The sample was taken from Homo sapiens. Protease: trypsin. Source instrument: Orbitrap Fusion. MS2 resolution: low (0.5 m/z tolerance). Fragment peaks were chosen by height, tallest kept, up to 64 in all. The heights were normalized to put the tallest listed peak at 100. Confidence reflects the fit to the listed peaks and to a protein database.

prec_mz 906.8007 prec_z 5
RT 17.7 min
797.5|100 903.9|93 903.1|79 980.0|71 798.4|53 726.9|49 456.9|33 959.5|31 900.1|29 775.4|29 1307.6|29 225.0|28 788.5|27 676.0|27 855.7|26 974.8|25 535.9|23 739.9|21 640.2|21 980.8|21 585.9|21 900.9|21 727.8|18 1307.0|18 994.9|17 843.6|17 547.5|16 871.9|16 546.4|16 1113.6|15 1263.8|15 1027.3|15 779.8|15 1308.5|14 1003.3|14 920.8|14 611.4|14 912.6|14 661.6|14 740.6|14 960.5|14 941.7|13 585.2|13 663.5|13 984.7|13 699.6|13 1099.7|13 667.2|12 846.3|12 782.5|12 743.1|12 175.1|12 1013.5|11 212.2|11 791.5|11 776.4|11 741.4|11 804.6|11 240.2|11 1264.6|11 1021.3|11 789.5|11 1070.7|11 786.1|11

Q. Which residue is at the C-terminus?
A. Arginine, symbol R.

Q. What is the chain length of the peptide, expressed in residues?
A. A total of 40 residues.

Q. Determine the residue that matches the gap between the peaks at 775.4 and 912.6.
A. Delta = 137.2; match: histidine (H) (residue mass 137.1).

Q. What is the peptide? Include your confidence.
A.
1) HSQGLRDQGNQEQDPNISNGEEEEEKEPGEVGTHNDNQER, very strong, 99%

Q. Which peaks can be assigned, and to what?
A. b(14)++ (797.5), y(26)+++ (980.0), y(13)++ (726.9), y(7)++ (456.9), b(17)++ (959.5), y(6) (775.4), b(2) (225.0), b(12)++ (676.0), y(9)++ (535.9), b(13)++ (739.9), y(23)++ (1307.0), b(10)++ (547.5), y(23)+++ (871.9), y(4) (546.4), y(19)++ (1113.6), y(22)++ (1263.8), b(18)++ (1003.3), b(11)++ (611.4), y(7) (912.6), y(17)++ (984.7), y(1) (175.1), y(8) (1013.5), y(14)++ (791.5), y(9) (1070.7)

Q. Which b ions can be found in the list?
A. b2, b10, b11, b12, b13, b14, b17 and b18.